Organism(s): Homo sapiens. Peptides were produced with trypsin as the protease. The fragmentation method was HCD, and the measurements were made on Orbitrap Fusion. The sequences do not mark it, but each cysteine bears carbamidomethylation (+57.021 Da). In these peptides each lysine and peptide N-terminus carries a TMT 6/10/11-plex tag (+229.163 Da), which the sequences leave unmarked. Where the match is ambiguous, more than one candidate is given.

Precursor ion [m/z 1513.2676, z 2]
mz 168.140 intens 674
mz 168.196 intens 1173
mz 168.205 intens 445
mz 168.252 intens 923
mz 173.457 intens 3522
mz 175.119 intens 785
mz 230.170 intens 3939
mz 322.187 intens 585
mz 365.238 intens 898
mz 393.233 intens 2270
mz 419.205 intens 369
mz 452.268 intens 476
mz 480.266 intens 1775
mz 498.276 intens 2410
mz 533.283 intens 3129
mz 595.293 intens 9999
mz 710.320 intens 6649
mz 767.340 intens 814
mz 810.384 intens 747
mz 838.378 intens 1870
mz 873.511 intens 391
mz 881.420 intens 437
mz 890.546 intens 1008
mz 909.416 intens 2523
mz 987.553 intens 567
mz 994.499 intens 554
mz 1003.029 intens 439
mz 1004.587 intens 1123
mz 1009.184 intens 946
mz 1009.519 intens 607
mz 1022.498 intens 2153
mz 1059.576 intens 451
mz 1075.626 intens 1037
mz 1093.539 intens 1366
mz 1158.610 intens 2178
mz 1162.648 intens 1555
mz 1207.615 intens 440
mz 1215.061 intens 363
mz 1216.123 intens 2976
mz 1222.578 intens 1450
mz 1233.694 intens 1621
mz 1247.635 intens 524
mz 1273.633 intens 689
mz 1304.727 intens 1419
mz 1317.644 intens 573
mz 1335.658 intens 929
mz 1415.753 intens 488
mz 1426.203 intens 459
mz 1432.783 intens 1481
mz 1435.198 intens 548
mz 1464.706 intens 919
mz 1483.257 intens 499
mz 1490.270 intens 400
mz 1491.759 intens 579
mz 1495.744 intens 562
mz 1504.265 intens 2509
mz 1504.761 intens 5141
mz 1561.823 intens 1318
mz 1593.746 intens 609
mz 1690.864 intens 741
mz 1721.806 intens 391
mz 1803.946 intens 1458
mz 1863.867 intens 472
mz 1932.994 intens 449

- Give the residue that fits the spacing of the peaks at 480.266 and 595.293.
  A gap of 115.027 fits asparagine (N) with deamidation, residue mass 115.027.

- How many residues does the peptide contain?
  Its length is 24 residues.

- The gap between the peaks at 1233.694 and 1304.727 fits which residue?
  Subtraction gives 71.033, which matches the residue mass of alanine (A) (71.037).

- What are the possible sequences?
  YSN(deam)DGAALAELEEQAASANKPNFR
Confidence: 99%

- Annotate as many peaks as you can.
  175.119 [y1], 322.187 [y2], 533.283 [y4], 890.546 [y5], 1004.587 [y6], 1075.626 [y7], 1162.648 [y8], 1233.694 [y9], 1304.727 [y10], 1432.783 [y11], 1561.823 [y12], 1690.864 [y13], 1803.946 [y14], 1932.994 [y15], 1158.610 [y20++], 1216.123 [y21++], 1273.633 [y22++], 393.233 [b1], 480.266 [b2], 595.293 [b3], 710.320 [b4], 767.340 [b5], 838.378 [b6], 909.416 [b7], 1022.498 [b8], 1093.539 [b9], 1222.578 [b10], 1335.658 [b11], 1464.706 [b12], 1593.746 [b13], 1721.806 [b14], 1863.867 [b16], 1426.203 [b23++], 419.205 [y3-NH3], 873.511 [y5-NH3], 987.553 [y6-NH3], 1415.753 [y11-NH3], 1207.615 [y21-NH3++], 1317.644 [b11-H2O], 365.238 [a1], 452.268 [a2], 810.384 [a6], 881.420 [a7], 994.499 [a8], 1504.265 [p-H2O++], 1504.761 [p-NH3++], 230.170 [tag ion]